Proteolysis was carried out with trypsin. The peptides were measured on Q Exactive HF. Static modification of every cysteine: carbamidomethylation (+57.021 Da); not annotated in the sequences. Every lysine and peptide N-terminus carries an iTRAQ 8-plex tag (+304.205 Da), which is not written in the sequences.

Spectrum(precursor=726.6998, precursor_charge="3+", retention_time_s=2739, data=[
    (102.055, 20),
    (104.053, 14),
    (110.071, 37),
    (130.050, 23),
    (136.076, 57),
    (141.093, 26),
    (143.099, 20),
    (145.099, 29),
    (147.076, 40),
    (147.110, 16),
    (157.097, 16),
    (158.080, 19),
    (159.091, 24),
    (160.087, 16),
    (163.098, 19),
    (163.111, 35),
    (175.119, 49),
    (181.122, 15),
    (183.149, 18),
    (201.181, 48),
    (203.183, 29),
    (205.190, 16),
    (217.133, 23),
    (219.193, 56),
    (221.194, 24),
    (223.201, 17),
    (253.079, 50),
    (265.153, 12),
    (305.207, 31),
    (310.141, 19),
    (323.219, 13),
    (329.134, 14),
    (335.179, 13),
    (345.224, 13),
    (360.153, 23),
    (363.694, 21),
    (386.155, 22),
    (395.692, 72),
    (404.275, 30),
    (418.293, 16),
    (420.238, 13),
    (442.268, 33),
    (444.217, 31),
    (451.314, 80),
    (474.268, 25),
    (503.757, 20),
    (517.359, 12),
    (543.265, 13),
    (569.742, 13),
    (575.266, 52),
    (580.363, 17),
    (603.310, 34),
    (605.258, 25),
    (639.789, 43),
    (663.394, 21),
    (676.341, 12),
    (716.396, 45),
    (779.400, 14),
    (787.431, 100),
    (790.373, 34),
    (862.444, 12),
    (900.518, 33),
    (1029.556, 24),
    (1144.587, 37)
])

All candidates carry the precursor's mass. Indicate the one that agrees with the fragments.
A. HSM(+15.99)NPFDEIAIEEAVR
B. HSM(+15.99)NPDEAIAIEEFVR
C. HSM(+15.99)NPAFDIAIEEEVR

A

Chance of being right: 99%
Ions assigned: y(7) at 787.431, b(4)++ at 395.692, b(7)++ at 575.266, y(1) at 175.119, y(6) at 716.396, b(8)++ at 639.789, immonium H at 110.071, y(10) at 1144.587, b(4) at 790.373, y(5) at 603.310, y(8) at 900.518, b(1) at 442.268, b(5)++ at 444.217, y(4) at 474.268, y(9) at 1029.556, int(PFD) at 360.153, immonium E at 102.055, b(11)-H2O++ at 779.400, immonium M at 104.053, y(3) at 345.224, b(2)++ at 265.153, b(3) at 676.341